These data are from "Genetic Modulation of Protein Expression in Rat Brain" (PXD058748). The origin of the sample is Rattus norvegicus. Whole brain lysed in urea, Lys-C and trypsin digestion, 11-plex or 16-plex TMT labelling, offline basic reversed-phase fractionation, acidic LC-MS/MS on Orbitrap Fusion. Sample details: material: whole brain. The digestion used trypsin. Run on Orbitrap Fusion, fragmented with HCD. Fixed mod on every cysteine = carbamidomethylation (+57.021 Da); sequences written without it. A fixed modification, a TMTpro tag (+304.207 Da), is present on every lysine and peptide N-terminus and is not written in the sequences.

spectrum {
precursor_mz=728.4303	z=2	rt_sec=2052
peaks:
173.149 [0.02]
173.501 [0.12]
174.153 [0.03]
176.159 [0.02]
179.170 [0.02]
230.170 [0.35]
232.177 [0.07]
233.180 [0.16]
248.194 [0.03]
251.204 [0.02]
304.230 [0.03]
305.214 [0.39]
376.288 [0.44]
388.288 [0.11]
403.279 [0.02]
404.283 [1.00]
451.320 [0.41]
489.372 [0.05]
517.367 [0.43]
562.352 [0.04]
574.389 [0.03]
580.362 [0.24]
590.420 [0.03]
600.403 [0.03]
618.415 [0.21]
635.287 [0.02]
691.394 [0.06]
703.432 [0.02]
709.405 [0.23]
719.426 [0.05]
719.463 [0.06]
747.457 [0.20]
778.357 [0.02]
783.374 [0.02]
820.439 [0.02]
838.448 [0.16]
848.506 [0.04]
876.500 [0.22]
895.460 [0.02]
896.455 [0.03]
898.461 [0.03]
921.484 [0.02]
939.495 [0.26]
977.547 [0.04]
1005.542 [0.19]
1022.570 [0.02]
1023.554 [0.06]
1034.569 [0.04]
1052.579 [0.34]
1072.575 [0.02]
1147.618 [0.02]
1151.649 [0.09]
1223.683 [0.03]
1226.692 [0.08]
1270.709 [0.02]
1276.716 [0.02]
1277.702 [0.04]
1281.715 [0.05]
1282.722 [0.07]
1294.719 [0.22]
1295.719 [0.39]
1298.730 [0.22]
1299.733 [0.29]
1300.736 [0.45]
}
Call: VLTEEEK
Estimated confidence: likely, 80%
Lower-ranked matches: VITEEEK (unlikely, 20%)
Matched peaks for the first candidate: tag ion 305.214, a1 376.288, b1 404.283, y1 451.320, a2 489.372, b2 517.367, y2-18 562.352, y2 580.362, a3 590.420, b3-18 600.403, b3 618.415, y3-18 691.394, y3 709.405, parent-18^2 719.426, a4 719.463, b4 747.457, y4-18 820.439, y4 838.448, a5 848.506, b5 876.500, y5-18 921.484, y5 939.495, a6 977.547, b6 1005.542, y6-18 1034.569, y6 1052.579